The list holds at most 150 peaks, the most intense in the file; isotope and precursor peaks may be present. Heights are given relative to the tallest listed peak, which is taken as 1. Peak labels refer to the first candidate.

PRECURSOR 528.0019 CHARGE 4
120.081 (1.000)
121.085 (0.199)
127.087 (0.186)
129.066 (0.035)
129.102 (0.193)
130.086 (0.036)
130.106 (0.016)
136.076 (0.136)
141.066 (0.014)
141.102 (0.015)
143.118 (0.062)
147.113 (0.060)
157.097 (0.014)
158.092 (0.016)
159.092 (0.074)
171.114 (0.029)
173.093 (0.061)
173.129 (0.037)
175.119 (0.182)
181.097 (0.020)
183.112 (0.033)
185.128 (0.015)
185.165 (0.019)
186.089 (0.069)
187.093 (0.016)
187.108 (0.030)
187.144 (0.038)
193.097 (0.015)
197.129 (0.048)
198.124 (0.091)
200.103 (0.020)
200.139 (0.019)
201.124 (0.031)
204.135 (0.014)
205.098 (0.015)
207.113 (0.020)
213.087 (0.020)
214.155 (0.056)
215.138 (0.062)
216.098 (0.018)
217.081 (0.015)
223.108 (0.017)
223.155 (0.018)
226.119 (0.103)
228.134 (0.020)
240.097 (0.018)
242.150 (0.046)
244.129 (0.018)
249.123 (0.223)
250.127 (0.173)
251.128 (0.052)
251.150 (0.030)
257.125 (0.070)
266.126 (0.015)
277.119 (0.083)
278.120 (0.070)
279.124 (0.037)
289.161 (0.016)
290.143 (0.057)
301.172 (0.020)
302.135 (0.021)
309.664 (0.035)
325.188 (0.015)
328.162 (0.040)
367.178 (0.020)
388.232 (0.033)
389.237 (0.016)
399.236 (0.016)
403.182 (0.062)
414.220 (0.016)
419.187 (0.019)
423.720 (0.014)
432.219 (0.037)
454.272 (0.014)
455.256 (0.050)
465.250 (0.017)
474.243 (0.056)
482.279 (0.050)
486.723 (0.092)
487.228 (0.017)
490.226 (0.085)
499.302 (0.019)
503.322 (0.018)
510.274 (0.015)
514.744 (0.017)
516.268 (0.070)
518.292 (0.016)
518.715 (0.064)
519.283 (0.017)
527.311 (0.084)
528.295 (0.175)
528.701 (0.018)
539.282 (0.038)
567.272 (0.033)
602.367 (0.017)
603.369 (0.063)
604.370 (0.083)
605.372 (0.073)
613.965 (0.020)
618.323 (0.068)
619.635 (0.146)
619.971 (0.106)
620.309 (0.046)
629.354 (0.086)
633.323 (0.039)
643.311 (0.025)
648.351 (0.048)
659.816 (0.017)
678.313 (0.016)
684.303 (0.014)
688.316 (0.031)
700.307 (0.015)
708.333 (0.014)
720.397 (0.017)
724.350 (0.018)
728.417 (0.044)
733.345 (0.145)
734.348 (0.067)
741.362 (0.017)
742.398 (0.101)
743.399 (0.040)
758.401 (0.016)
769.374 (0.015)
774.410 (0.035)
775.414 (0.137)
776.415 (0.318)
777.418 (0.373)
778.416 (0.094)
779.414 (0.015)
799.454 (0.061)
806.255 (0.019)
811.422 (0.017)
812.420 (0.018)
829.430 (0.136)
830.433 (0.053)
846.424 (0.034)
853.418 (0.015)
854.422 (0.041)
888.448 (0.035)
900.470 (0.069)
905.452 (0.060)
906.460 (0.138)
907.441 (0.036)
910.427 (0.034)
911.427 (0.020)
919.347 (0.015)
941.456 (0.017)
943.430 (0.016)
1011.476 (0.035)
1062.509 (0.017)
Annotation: 175.119 = y1 +R | 290.143 = y2 +D | 419.187 = y3 +E | 618.323 = y5 +KA | 309.664 = y5++ | 733.345 = y6 +D | 367.178 = y6++ | 846.424 = y7 +I | 423.720 = y7++ | 474.243 = y8++ +T | 1062.509 = y9 +D | 567.272 = y10++ +A | 659.816 = y12++ +AN | 688.316 = y13++ +G | 205.098 = b1 +(cam)-F | 490.226 = b4 +GVE | 910.427 = b17++ | 158.092 = y1-NH3 | 242.150 = int(IGA) | 257.125 = int(ANA) | 120.081 = F immonium | 121.085 = F immonium 13C | 734.348 = y6 13C
Shortlist:
* (cam)-FGVEMIGANADTIDKAEDR | 0.70
* something else | 0.30
Precursor neutral mass: 2107.978 Da

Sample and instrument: Peptides were produced with trypsin as the protease. Mass spectrometer Q Exactive Plus, fragmentation HCD.